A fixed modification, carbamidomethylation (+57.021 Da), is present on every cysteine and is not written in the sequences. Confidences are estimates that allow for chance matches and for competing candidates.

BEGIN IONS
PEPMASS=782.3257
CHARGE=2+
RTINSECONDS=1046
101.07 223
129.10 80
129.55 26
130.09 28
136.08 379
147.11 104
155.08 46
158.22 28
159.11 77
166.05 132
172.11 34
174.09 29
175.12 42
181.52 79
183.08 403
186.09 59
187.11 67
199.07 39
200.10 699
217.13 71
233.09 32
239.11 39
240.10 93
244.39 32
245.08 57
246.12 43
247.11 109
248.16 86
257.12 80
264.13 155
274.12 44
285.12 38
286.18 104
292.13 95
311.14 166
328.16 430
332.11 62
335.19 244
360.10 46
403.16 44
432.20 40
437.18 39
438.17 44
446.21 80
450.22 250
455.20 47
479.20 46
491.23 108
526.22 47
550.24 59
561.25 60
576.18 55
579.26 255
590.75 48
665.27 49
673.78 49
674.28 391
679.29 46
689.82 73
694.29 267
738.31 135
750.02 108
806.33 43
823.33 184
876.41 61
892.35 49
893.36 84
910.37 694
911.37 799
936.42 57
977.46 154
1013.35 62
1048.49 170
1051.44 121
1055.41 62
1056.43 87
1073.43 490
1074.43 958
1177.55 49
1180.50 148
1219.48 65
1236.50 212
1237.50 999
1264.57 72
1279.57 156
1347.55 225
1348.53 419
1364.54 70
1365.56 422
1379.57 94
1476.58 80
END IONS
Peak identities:
101.07,immonium Q
129.10,y1-H2O+
130.09,y1-NH3+
136.08,immonium Y
147.11,y1+
172.11,a2+
183.08,b2-NH3+
200.10,b2+
245.08,ED internal
248.16,y2+
257.12,QQ internal
264.13,QY-CO internal
292.13,QY internal
311.14,b3-NH3+
328.16,b3+
332.11,SED internal
335.19,y3+
360.10,DED internal
403.16,y7-H2O++
450.22,y4+
455.20,QYY internal
491.23,b4+
561.25,y5-H2O+
579.26,y5+
673.78,y11-H2O++
694.29,y6+
823.33,y7+
892.35,y8-H2O+
910.37,y8+
911.37,y8+ isotope
1055.41,y9-H2O+
1073.43,y9+
1236.50,y10+
1364.54,y11+
Plausible peptides:
* AQQYYSEDEDSTK | 99%
Modifications: none
Molecular formula: C65H94N16O29
Intensity explained: 50%
Source protein: 2-oxoglutarate dehydrogenase, mitochondrial (TGME49_244200, S8F732)
Protein positions: 462-474
Precursor neutral mass: 1562.637 Da
Residues the ladder does not order: A1-Q2

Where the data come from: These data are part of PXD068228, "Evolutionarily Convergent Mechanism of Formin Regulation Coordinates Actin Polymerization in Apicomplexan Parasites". Taxon: Toxoplasma gondii ME49. Sample conditions: strain: ME49; extract: in-gel tryptic digest. Protease used: trypsin. These spectra were measured on Orbitrap Eclipse.